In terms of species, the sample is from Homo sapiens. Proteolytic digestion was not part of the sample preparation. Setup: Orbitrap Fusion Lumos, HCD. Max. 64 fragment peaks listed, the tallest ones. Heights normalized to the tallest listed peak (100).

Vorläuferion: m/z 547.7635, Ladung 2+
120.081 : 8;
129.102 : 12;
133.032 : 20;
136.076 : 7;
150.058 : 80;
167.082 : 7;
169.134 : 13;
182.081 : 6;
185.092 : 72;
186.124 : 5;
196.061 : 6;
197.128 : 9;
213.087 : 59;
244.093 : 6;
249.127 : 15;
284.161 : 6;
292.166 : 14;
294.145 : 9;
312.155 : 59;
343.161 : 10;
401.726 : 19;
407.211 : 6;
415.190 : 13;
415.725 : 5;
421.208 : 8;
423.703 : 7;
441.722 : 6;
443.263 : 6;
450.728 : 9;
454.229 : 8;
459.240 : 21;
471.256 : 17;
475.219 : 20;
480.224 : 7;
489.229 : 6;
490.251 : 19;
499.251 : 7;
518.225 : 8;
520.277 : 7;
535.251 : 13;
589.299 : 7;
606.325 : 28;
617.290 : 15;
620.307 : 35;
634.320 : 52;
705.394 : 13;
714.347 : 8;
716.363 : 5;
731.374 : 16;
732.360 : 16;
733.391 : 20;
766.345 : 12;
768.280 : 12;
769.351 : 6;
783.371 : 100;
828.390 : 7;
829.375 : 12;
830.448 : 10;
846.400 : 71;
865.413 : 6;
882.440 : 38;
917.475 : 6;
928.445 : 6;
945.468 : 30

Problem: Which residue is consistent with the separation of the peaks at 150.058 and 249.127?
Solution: The two peaks differ by 99.069; this matches valine (V), residue mass 99.068.

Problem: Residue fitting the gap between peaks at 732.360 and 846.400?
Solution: They sit 114.040 apart, and that matches asparagine (N) (residue mass 114.043).

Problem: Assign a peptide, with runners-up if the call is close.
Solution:
  DPVYKENVM - 99%

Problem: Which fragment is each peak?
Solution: 150.06 -> y1 | 249.13 -> y2 | 620.31 -> y5 | 783.37 -> y6 | 882.44 -> y7 | 441.72 -> y7^2+ | 490.25 -> y8^2+ | 213.09 -> b2 | 312.16 -> b3 | 475.22 -> b4 | 732.36 -> b6 | 846.40 -> b7 | 423.70 -> b7^2+ | 945.47 -> b8 | 766.35 -> y6-17 | 865.41 -> y7-17 | 294.15 -> b3-18 | 714.35 -> b6-18 | 828.39 -> b7-18 | 829.38 -> b7-17 | 415.19 -> b7-17^2+ | 928.45 -> b8-17 | 185.09 -> a2 | 284.16 -> a3 | 917.48 -> a8 | 169.13 -> int(PV-28) | 197.13 -> int(PV) | 244.09 -> int(EN) | 292.17 -> int(YK) | 343.16 -> int(ENV) | 421.21 -> int(YKE) | 471.26 -> int(KENV) | 520.28 -> int(VYKE) | 535.25 -> int(YKEN) | 731.37 -> int(PVYKEN) | 136.08 -> Y immonium

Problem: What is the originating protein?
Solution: UDP-glucuronosyltransferase 2B15 (UGT2B15, P54855), residues 436 to 444.

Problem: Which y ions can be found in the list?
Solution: y1, y2, y5, y6, y7 and y8.